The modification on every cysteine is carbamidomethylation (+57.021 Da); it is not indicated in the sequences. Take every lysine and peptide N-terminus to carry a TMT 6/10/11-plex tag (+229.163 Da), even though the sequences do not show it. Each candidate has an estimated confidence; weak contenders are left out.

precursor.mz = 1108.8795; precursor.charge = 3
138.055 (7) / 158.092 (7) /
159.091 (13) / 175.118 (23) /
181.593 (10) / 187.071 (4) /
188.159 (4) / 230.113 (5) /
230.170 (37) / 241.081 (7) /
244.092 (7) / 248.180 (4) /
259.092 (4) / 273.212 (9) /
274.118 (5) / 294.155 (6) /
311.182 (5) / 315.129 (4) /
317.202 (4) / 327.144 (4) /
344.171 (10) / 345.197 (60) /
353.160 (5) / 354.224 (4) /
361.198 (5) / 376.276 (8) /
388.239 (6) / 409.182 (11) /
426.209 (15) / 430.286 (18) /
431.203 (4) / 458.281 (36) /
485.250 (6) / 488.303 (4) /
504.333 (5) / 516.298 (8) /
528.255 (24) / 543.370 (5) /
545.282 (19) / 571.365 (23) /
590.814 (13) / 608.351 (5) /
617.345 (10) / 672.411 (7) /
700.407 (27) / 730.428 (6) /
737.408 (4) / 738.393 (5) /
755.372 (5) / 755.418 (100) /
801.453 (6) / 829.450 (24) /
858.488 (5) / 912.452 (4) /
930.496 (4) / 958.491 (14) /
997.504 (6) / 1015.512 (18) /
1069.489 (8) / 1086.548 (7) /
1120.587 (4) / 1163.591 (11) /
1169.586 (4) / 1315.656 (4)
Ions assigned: {"y1-NH3+": 158.092, "imm. W": 159.091, "y1+": 175.118, "internal-EG": 187.071, "internal-GAT": 230.113, "intact tag": 230.170, "internal-EE-H2O": 241.081, "internal-DQ": 244.092, "internal-EE": 259.092, "internal-SW": 274.118, "internal-PGR": 311.182, "internal-ADQ": 315.129, "a1+": 317.202, "y2-NH3+": 344.171, "b1+": 345.197, "y2+": 361.198, "internal-PGRD": 426.209, "a2+": 430.286, "y3-NH3+": 431.203, "b2+": 458.281, "y4-NH3+": 528.255, "a3+": 543.370, "y4+": 545.282, "b3+": 571.365, "y10++": 590.814, "a4+": 672.411, "b4+": 700.407, "y6-H2O+": 737.408, "y6-NH3+": 738.393, "y6+": 755.418, "a5+": 801.453, "b5+": 829.450, "y16++": 912.452, "a6+": 930.496, "b6+": 958.491, "b7-H2O+": 997.504, "b7+": 1015.512, "b8+": 1086.548, "y10-NH3+": 1163.591, "b9-H2O+": 1169.586, "b11+": 1315.656}
Ranking:
1. DLLEEEGATAGADQGESLEPGRDPLPSWR [very high, 99%]
Calculated mass: 3323.6109 Da
Precursor error: +1.7 ppm
Share of listed intensity explained: 81%
Bond coverage: 15 of 28
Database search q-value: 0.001
Observed mass: 3323.617 Da

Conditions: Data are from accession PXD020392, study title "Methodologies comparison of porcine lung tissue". Sampled organism(s): Sus scrofa domesticus. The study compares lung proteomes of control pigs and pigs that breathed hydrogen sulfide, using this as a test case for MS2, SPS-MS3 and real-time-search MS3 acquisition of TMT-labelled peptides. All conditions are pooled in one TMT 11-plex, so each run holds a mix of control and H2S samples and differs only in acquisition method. Sample details: material: lung tissue; tmt mix: control and hydrogen sulfide inhalation lung samples; fraction: fraction 4. The peptides result from digestion with trypsin. The instrument was Orbitrap Fusion Lumos, and the fragmentation method was HCD.